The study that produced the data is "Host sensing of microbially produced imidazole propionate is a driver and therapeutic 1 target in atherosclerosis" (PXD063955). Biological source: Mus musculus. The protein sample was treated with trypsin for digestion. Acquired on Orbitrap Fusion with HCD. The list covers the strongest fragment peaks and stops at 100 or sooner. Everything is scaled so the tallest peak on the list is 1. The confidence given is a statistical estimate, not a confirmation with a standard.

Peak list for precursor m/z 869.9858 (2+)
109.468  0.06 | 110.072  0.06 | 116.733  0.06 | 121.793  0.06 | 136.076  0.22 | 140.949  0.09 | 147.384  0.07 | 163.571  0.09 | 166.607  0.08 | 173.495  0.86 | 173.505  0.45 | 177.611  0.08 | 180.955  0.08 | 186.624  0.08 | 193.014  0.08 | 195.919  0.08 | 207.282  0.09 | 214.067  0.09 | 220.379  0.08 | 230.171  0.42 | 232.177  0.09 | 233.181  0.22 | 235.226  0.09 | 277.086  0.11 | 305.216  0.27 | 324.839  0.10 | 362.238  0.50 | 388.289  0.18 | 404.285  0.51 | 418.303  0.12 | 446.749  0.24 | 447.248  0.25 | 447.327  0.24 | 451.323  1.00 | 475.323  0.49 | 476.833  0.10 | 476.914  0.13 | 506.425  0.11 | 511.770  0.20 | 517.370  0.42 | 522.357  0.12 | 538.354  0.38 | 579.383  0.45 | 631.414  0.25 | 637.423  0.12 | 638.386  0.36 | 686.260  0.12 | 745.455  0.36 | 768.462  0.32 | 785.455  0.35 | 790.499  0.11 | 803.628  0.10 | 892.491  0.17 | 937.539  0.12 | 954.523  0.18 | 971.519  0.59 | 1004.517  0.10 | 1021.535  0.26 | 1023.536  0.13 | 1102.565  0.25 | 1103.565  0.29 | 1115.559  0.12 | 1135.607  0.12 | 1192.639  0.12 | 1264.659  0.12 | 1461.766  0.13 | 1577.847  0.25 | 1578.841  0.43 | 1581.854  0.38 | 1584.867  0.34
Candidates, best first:
1) [TMTpro]-GIYFADMVSK[TMTpro], confident, 99%
PTMs: a TMTpro tag on the N-terminus and a TMTpro tag on K10
Molecular formula: C68[13C]14H129N13[15N]4O21S
Monoisotopic mass: 1737.9621 Da
Precursor error: -2.9 ppm
Explained intensity: 36%
Backbone bonds with an ion: 8 of 9
Protein: Poly [ADP-ribose] polymerase 1 (Parp1, P11103)
Taxon: Mus musculus
Fragment annotation:
136.076,imm. Y
305.216,whole tag
362.238,b1
447.327,a2
451.323,y1
475.323,b2
538.354,y2
637.423,y3
638.386,b3
768.462,y4
785.455,b4
954.523,y6
971.519,b6
1102.565,b7
1103.565,b7 isotope
1264.659,y8